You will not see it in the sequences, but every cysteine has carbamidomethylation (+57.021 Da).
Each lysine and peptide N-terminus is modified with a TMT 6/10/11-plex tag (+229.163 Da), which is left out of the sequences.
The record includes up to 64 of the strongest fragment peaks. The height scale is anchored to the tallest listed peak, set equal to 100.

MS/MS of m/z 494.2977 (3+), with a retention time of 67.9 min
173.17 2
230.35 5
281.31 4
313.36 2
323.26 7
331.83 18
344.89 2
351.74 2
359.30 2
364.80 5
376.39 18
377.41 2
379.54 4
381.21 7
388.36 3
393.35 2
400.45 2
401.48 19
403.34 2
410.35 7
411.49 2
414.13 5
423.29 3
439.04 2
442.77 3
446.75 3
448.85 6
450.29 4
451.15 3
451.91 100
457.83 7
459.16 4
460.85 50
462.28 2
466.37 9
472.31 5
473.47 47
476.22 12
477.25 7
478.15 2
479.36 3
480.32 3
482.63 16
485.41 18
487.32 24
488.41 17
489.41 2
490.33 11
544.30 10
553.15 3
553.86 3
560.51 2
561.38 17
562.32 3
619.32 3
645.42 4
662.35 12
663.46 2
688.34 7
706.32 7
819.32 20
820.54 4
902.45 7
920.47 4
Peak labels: 331.83 b4²⁺, 376.39 y1, 377.41 y1 M+1, 388.36 b5²⁺, 410.35 y5²⁺, 462.28 a2, 472.31 b2-H2O, 487.32 y7-H2O²⁺ or y2-H2O, 490.33 b2, 619.32 y3, 662.35 b4, 663.46 b4 M+1, 688.34 y4-H2O, 706.32 y4, 819.32 y5
Suggested sequence: FLTALSNEK
Probability correct: 90%
Could also be: FLATLSNEK (10%)
Two adjacent residues could be the other way round.
Elemental formula: C62[13C]8H115N13[15N]2O19
Monoisotopic mass: 1479.8703 Da
Precursor mass error: +0.7 ppm
Explained intensity: 24%
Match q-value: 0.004
From protein: Histone-lysine N-methyltransferase SETD2 (Setd2, E9Q5F9)
Location: 89-97
Protein's organism: Mus musculus
Neutral mass: 1479.871 Da

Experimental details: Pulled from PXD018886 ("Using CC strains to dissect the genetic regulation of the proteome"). The sample comes from Mus musculus. Conditions of this sample: material: liver; strain: Collaborative Cross inbred strains (mixed); mixed: 10 Collaborative Cross mice of both sexes plus pooled reference channel. Enzyme used for proteolysis: trypsin. Peptides were fragmented with CID and the spectra were recorded on Orbitrap Fusion Lumos. Low-resolution MS/MS; allow 0.5 m/z on fragment masses.